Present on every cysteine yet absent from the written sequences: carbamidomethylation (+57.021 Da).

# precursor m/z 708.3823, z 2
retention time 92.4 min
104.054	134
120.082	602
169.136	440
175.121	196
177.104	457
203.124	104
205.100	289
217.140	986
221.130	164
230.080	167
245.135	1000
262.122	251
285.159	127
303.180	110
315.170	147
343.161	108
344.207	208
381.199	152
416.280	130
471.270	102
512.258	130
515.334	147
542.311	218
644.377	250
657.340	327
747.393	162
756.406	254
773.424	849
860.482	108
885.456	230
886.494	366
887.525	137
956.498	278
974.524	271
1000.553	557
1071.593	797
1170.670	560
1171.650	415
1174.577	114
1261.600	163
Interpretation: MVNALENLAGIDR
Est. probability: 95%
Modifications: none; Elemental formula: C59H102N18O20S; Theoretical neutral mass: 1414.7238 Da; Error: +18.5 ppm; Cleavages seen: 6 of 12; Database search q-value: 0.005; From protein: Transient receptor potential cation channel subfamily M member 1 (TRPM1, Q7Z4N2); Location: 1227-1239; Measured neutral mass: 1414.750 Da
Assigned peaks: y1 175.121; y6 644.377; y9 1000.553; y10 1071.593; b8 885.456; b9 956.498; b5-NH3 512.258; a2 203.124; VNA internal 285.159; immonium M 104.054

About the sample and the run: Organism: Homo sapiens. Experimental condition: strain: HK-2; material: cells. Digest: trypsin. Tandem mass spectra were obtained on Q Exactive by means of HCD fragmentation.